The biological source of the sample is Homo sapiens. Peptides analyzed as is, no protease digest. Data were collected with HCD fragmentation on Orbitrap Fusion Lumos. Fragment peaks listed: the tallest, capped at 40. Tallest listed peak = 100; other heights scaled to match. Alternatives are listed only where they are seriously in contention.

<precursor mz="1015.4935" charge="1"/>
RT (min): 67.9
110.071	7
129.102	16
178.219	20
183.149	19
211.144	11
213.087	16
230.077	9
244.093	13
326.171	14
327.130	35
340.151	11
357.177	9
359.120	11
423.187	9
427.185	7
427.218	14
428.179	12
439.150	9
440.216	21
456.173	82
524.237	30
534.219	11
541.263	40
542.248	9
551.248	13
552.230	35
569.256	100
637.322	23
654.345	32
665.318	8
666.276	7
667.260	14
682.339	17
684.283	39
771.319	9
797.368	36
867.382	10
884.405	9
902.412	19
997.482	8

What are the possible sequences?
  LPDNELDSL	confident

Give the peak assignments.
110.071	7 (?)
129.102	16 (?)
178.219	20 (?)
183.149	19 (a2)
211.144	11 (b2)
213.087	16 (internal PD)
230.077	9 (internal DN)
244.093	13 (internal NE)
326.171	14 (b3)
327.130	35 (internal PDN)
340.151	11 (?)
357.177	9 (internal NEL)
359.120	11 (internal DNE)
423.187	9 (b4-NH3)
427.185	7 (?)
427.218	14 (?)
428.179	12 (?)
439.150	9 (?)
440.216	21 (b4)
456.173	82 (internal PDNE)
524.237	30 (?)
534.219	11 (?)
541.263	40 (a5)
542.248	9 (?)
551.248	13 (b5-H2O)
552.230	35 (b5-NH3)
569.256	100 (b5)
637.322	23 (?)
654.345	32 (a6)
665.318	8 (b6-NH3)
666.276	7 (?)
667.260	14 (?)
682.339	17 (b6)
684.283	39 (internal PDNELD)
771.319	9 (?)
797.368	36 (b7)
867.382	10 (b8-NH3)
884.405	9 (b8)
902.412	19 (y8)
997.482	8 (prec-H2O)

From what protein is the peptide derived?
E3 ubiquitin-protein ligase listerin (LTN1, O94822), residues 239 to 247.